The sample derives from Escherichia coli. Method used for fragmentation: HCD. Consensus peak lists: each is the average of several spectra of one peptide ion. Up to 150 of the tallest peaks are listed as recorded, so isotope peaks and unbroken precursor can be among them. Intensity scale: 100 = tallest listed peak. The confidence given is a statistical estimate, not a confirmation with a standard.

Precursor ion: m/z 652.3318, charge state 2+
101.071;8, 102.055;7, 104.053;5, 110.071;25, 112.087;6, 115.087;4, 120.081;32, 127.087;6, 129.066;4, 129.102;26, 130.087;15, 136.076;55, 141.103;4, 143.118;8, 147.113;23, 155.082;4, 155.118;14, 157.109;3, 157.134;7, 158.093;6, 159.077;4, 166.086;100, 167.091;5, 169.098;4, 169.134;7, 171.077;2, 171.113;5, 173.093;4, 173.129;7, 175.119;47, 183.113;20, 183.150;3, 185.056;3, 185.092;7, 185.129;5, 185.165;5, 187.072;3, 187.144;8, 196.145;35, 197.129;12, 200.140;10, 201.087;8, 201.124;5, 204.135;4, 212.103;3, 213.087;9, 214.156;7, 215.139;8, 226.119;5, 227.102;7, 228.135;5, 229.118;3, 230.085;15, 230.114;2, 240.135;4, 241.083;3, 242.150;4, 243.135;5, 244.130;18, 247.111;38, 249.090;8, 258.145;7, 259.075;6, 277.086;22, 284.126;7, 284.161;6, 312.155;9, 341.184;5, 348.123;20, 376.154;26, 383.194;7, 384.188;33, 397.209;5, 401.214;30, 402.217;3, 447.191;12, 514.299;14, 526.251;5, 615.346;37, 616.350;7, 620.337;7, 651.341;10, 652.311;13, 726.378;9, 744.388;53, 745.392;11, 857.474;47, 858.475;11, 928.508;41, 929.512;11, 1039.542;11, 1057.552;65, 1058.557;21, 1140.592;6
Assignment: VM[+15.9949]EAIETLPER
Confidence: very high
Mods: oxidation on M2 | Molecular formula: C55H94N14O20S | Theoretical neutral mass: 1302.6490 Da | Matched intensity: 48% | Backbone bonds with an ion: 8 of 10 | Species: Escherichia coli
Annotation:
ion	m/z
imm E	102.055
imm M	104.053
imm R-NH3	112.087
y1-H2O	157.109
y1-NH3	158.093
y1	175.119
b2-CH4SO	183.113
b2	247.111
b3-CH4SO	312.155
int. M[+15.9949]EA	348.123
b3	376.154
b4-CH4SO	383.194
y3-NH3	384.188
y3	401.214
y3 iso1	402.217
b4	447.191
y4	514.299
y5	615.346
y5 iso1	616.350
parent-CH4SO++	620.337
y6-H2O	726.378
y6	744.388
y6 iso1	745.392
y7	857.474
y7 iso1	858.475
y8	928.508
y8 iso1	929.512
y9-H2O	1039.542
y9	1057.552
y9 iso1	1058.557
y10-CH4SO	1140.592